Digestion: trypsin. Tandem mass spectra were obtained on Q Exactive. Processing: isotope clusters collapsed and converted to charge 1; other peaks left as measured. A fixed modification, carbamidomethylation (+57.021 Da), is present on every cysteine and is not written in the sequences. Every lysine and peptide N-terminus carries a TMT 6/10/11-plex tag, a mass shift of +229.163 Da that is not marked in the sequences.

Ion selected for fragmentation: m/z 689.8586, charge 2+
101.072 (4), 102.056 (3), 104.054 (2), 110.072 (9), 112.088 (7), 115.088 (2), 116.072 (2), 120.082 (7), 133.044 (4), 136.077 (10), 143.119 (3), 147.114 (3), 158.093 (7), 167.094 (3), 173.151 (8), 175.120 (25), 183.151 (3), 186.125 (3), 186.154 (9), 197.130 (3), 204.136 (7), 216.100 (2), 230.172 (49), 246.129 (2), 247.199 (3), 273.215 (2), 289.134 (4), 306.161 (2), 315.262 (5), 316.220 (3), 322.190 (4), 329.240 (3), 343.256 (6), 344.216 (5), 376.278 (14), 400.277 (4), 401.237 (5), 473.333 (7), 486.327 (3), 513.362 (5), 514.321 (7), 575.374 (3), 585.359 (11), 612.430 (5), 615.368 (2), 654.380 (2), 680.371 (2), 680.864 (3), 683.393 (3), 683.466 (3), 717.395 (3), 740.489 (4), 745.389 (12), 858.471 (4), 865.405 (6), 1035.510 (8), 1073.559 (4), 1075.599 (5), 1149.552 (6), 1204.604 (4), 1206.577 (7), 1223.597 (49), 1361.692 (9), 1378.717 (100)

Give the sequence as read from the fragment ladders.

Precursor m/z 689.8586, charge 2+, neutral mass 1377.703 Da.

y fragments, read from the C-terminus, starting with one water and one proton (19.018):
y1 175.120: +156.102 = R
y2 306.161: +131.041 = M
y ion 865.405: +559.244 = a gap of unknown composition
y ion 1035.510: +170.105 = a gap that fits A + V, or G + L/I (order open)
Remainder from the last y ion to MH+: 343.20 = N with the terminal +229.16

b series, read from the N-terminus, beginning at a proton (1.007):
b1 344.216: +343.209 = N with the terminal +229.16
b2 401.237: +57.021 = G
b3 514.321: +113.084 = L/I
b4 585.359: +71.038 = A
b5 745.389: +160.030 = C(+57.02)
b6 858.471: +113.082 = L/I
b8 1073.559: +215.088 = a gap that fits N + T, or Q + S (order open)
b9 1204.604: +131.045 = M
Interval from the last b ion to the full peptide (MH+ less H2O): 156.10 = R

These steps get as far as NGLACL[215.088]MR, leaving the gaps open. Mass does not tell L from I, so L stands for either.

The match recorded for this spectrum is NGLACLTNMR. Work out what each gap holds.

- TN: calculated 215.091, observed 215.088
The peptide's calculated mass is 1377.706 Da.

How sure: 0.99
Peak annotations: 175.120 y1; 306.161 y2; 865.405 y7; 1035.510 y9; 344.216 b1; 401.237 b2; 514.321 b3; 585.359 b4; 745.389 b5; 858.471 b6; 1073.559 b8; 1204.604 b9; 158.093 y1-NH3; 289.134 y2-NH3; 316.220 a1; 486.327 a3; 717.395 a5; 680.864 prec-H2O 2+; 1378.717 prec; 104.054 Imm-M; 112.088 Imm-R-NH3; 133.044 Imm-C(cam); 230.172 intact tag